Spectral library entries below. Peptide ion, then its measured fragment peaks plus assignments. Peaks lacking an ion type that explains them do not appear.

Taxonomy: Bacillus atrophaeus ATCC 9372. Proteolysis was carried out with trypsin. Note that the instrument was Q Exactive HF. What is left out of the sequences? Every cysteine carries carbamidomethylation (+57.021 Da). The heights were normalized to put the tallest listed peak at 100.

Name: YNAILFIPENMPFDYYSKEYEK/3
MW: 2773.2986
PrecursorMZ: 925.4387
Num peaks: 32
227.101 8 int(PE)
227.175 13 int(IL)
233.165 20 int(LF-CO)
261.086 8 b2-NH3
261.159 18 int(LF)
278.113 61 b2
298.211 8 int(AIL)
299.170 13 int(NAI)
341.145 47 int(PEN)
349.150 72 b3
374.244 8 int(ILF)
412.255 7 int(NAIL)
434.238 11 a4
445.209 10 b4-NH3
445.279 8 int(AILF)
462.235 13 b4
472.185 20 int(PENM)
696.349 7 y5
705.356 14 b6-NH3
734.829 9 y11(2+)
783.383 8 y6
857.374 10 y13(2+)
946.454 15 y7
970.423 100 y15(2+)
1026.960 15 y16(2+)
1109.514 14 y8
1157.038 7 y18(2+)
1224.553 7 y9
1371.626 6 y10
1468.664 93 y11
1599.700 8 y12
1939.837 30 y15
Match confidence: very high

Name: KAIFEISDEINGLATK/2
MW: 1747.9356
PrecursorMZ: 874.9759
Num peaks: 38
129.102 61 y1-H2O
147.113 19 y1
182.127 9 b2-H2O
183.112 8 b2-NH3
200.139 18 b2
230.149 7 y2-H2O
233.164 7 int(IF-CO)
248.161 32 y2
261.159 8 int(IF)
277.116 9 int(FE)
285.227 8 a3
295.212 25 b3-H2O
313.223 41 b3
319.197 37 y3
390.199 15 int(IFE)
432.289 12 y4
460.291 25 b4
489.304 19 y5
589.334 39 b5
603.345 32 y6
659.341 16 b12(2+)
702.421 37 b6
716.431 16 y7
789.445 7 b7
845.468 23 y8
865.968 20 parent-H2O(2+)
866.466 24 parent-NH3(2+)
960.494 27 y9
1033.513 17 b9
1047.530 100 y10
1146.597 11 b10
1160.616 66 y11
1289.658 48 y12
1317.658 15 b12
1436.724 69 y13
1501.776 10 b14
1549.811 26 y14
1620.842 24 y15
Match confidence: very high